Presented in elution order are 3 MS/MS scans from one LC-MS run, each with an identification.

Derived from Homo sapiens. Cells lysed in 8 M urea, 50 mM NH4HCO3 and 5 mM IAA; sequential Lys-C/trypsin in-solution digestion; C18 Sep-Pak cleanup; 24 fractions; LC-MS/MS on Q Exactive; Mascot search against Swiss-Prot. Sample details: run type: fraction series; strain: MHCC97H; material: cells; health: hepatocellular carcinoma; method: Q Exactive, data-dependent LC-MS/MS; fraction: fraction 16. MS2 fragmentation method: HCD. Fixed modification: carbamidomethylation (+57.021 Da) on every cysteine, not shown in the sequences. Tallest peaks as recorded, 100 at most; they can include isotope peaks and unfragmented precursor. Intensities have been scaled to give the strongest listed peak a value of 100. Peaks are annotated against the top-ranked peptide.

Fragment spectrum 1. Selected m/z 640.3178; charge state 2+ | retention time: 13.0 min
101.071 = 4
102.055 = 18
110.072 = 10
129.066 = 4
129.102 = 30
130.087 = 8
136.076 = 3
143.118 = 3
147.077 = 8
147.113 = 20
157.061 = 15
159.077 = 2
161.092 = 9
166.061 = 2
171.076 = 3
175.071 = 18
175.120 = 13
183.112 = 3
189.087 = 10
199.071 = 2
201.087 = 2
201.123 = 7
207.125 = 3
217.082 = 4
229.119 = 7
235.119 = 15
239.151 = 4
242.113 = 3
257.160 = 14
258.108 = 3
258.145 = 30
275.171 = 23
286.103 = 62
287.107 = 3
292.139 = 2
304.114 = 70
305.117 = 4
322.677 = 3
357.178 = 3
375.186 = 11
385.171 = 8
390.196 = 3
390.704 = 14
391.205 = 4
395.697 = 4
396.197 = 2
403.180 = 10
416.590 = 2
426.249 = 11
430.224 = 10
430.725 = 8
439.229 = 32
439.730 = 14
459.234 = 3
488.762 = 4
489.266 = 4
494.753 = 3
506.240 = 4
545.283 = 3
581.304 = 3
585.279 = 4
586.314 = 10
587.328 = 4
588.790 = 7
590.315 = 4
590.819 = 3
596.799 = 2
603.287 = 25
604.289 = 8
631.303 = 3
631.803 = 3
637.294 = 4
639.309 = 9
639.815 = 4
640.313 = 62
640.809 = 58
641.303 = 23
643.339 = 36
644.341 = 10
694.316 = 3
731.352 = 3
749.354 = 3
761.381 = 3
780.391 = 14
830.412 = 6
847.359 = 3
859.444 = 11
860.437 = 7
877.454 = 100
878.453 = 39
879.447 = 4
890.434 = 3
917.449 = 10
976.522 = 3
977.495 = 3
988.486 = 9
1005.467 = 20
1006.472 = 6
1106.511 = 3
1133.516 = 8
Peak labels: 101.07 = immonium Q, 102.06 = immonium E, 110.07 = immonium H, 129.10 = y1-H2O+, 130.09 = y1-NH3+, 147.08 = a2+, 147.11 = y1+, 157.06 = b2-H2O+, 175.07 = b2+, 189.09 = internal SE-CO, 199.07 = internal SE-H2O, 201.12 = internal EV-CO, 207.13 = internal PH-CO, 217.08 = internal SE, 229.12 = internal EV, 235.12 = internal PH, 257.16 = y2-H2O+, 258.15 = y2-NH3+, 275.17 = y2+, 286.10 = b3-H2O+, 287.11 = b3-H2O+ isotope, 292.14 = internal PHG, 304.11 = b3+, 305.12 = b3+ isotope, 375.19 = a4+, 385.17 = b4-H2O+, 390.20 = y3+, 390.70 = y7++, 391.21 = y7++ isotope, 403.18 = b4+, 430.22 = y8-H2O++, 430.73 = y8-H2O++ isotope, 439.23 = y8++, 439.73 = y8++ isotope, 488.76 = y9++, 489.27 = y9++ isotope, 586.31 = y5+, 596.80 = y11++, 603.29 = internal PHGPVD, 604.29 = internal PHGPVD isotope, 631.30 = precursor-H2O++, 631.80 = precursor-NH3++, 637.29 = b6+, 640.31 = precursor++, 640.81 = precursor++ isotope, 643.34 = y6+, 644.34 = y6+ isotope, 694.32 = b7+, 780.39 = y7+, 859.44 = y8-H2O+, 860.44 = y8-NH3+, 877.45 = y8+, 878.45 = y8+ isotope, 890.43 = b9+, 976.52 = y9+, 1005.47 = b10+, 1006.47 = b10+ isotope, 1133.52 = b11+
Peptide call: SSEVPHGPVDQK - 99%
Theoretical neutral mass: 1278.6204 Da | From protein: BAG family molecular chaperone regulator 2 (BAG2, O95816) | Protein positions: 143-154

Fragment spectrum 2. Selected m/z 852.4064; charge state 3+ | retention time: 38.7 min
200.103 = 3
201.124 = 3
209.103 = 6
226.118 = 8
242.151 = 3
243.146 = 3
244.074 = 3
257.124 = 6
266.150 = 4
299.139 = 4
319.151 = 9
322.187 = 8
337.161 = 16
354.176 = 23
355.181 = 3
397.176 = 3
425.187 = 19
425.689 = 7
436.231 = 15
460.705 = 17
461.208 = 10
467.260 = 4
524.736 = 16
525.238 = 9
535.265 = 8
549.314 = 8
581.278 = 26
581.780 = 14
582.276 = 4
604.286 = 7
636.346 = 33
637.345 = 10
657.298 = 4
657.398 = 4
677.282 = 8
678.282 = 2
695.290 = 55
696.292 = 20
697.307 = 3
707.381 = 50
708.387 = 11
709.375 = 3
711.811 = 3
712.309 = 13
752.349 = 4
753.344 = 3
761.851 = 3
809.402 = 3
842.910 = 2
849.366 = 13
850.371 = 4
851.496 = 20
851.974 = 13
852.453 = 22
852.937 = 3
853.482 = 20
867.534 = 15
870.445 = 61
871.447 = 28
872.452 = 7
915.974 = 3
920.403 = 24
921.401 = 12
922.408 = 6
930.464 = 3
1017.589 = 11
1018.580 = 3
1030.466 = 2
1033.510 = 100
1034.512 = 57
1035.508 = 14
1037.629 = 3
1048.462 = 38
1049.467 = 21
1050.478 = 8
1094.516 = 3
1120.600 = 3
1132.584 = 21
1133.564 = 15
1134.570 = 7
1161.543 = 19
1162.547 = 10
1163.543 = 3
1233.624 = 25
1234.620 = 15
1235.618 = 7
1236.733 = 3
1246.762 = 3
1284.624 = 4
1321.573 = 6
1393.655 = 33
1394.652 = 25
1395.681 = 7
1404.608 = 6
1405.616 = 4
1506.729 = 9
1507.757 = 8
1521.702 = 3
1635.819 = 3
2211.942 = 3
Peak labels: 200.10 = internal AQ, 201.12 = internal TV, 209.10 = b2+, 226.12 = internal QP, 242.15 = internal QL, 257.12 = internal GAQ, 319.15 = b3-H2O+, 322.19 = y2+, 337.16 = b3+, 354.18 = internal PGAQ, 355.18 = internal PGAQ isotope, 425.19 = b8++, 425.69 = b8++ isotope, 436.23 = y3+, 460.71 = b9++, 461.21 = b9++ isotope, 467.26 = internal PGAQL, 524.74 = b10++, 525.24 = b10++ isotope, 535.27 = b5+, 549.31 = y4+, 581.28 = b11++, 581.78 = b11++ isotope, 582.28 = b11++ 2nd isotope, 636.35 = y5+, 637.35 = y5+ isotope, 677.28 = b6-H2O+, 678.28 = b6-H2O+ isotope, 695.29 = b6+, 696.29 = b6+ isotope, 707.38 = y6+, 708.39 = y6+ isotope, 711.81 = b13++, 712.31 = b13++ isotope, 752.35 = b14-H2O++, 849.37 = b8+, 850.37 = b8+ isotope, 870.45 = y7+, 871.45 = y7+ isotope, 872.45 = y7+ 2nd isotope, 920.40 = b9+, 921.40 = b9+ isotope, 922.41 = b9+ 2nd isotope, 930.46 = y16++, 1033.51 = y8+, 1034.51 = y8+ isotope, 1035.51 = y8+ 2nd isotope, 1048.46 = b10+, 1049.47 = b10+ isotope, 1050.48 = b10+ 2nd isotope, 1132.58 = y9+, 1161.54 = b11+, 1162.55 = b11+ isotope, 1163.54 = b11+ 2nd isotope, 1233.62 = y10+, 1234.62 = y10+ isotope, 1235.62 = y10+ 2nd isotope, 1321.57 = b12+, 1393.66 = y11+, 1394.65 = y11+ isotope, 1404.61 = b13-H2O+, 1405.62 = b13-H2O+ isotope, 1506.73 = y12+, 1521.70 = b14+
Peptide call: HAQPTCPGAQLCTVYYASLNFR via the M+1 peak - 90%
Theoretical neutral mass: 2553.1893 Da | From protein: Fatty acid synthase (FASN, P49327) | Protein positions: 1553-1574

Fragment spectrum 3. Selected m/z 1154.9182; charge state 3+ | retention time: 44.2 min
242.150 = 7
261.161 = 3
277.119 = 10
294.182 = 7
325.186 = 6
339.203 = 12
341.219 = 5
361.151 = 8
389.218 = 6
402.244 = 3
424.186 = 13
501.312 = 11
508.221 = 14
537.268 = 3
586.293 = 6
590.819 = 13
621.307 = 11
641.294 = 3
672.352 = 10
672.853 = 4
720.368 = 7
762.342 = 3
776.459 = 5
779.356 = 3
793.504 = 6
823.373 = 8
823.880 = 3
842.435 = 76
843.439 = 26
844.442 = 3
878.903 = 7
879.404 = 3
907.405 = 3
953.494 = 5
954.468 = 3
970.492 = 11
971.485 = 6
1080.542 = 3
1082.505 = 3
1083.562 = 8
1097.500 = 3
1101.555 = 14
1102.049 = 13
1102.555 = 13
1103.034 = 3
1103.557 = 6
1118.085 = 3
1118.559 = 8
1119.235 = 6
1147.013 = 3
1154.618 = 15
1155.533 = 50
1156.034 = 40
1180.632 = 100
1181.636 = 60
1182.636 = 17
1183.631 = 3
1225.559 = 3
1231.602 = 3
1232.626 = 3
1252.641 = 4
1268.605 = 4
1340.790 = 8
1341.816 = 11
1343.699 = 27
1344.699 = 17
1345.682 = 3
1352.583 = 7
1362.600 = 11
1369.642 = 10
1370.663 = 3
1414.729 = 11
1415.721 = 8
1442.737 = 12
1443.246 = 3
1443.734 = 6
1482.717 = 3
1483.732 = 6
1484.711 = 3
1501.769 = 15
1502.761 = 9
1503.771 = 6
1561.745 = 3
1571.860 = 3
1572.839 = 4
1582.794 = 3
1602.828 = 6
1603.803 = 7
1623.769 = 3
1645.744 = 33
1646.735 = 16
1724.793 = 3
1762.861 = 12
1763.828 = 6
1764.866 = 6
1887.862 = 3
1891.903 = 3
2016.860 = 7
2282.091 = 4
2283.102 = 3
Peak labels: 242.15 = b2+, 261.16 = internal FL, 325.19 = internal PLN, 339.20 = internal PLQ, 341.22 = b3+, 389.22 = internal FLQ, 402.24 = y3+, 501.31 = y4+, 590.82 = y10++, 672.35 = y11++, 672.85 = y11++ isotope, 776.46 = b7-NH3+, 779.36 = internal PNFCFL, 793.50 = b7+, 842.44 = y7+, 843.44 = y7+ isotope, 844.44 = y7+ 2nd isotope, 970.49 = y8+, 1083.56 = y9+, 1180.63 = y10+, 1181.64 = y10+ isotope, 1182.64 = y10+ 2nd isotope, 1183.63 = y10+ 3rd isotope, 1343.70 = y11+, 1344.70 = y11+ isotope, 1414.73 = y12+, 1415.72 = y12+ isotope, 1483.73 = y13-H2O+, 1484.71 = y13-NH3+, 1501.77 = y13+, 1502.76 = y13+ isotope, 1503.77 = y13+ 2nd isotope, 1571.86 = b13+, 1602.83 = y14+, 1762.86 = y15+, 2282.09 = b19+, 2283.10 = b19+ isotope
Peptide call: QIVKPLNPNFCFLQCTSAYPLQPEDVNLR via the M+1 peak - 90%
Theoretical neutral mass: 3460.7272 Da | From protein: N-acetylneuraminate-9-phosphate synthase (NANS, Q9NR45) | Protein positions: 170-198